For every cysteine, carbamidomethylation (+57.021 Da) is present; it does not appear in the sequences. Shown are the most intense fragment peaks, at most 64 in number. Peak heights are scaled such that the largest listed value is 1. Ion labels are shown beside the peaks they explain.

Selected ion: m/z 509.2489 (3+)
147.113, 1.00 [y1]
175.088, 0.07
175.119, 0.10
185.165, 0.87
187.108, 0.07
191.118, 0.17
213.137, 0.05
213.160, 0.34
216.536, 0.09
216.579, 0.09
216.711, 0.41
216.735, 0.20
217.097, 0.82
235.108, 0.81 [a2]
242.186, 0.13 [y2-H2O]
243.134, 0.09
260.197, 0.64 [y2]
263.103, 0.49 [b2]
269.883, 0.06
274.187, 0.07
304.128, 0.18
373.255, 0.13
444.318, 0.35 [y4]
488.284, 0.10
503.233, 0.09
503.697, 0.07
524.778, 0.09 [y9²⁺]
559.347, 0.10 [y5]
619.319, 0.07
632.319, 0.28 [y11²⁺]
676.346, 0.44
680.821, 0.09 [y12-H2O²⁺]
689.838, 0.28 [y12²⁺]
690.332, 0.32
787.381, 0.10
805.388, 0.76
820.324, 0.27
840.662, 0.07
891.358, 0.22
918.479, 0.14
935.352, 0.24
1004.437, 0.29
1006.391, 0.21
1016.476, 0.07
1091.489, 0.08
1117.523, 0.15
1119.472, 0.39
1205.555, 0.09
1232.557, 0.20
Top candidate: FDTNMRSDDALLK, 0.99
Theoretical neutral mass: 1524.7242 Da
Bonds covered: 7 of 12
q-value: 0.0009
Observed mass: 1524.725 Da

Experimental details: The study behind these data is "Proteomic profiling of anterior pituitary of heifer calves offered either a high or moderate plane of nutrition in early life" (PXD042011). The origin of the sample is Bos taurus. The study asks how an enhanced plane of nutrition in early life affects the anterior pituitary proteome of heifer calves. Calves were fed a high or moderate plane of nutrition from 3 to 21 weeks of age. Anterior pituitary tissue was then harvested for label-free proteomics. Experimental condition: material: anterior pituitary; time: 21 weeks of age. Proteins were cut into peptides with trypsin. Acquisition details: instrument Q Exactive HF, fragmentation HCD.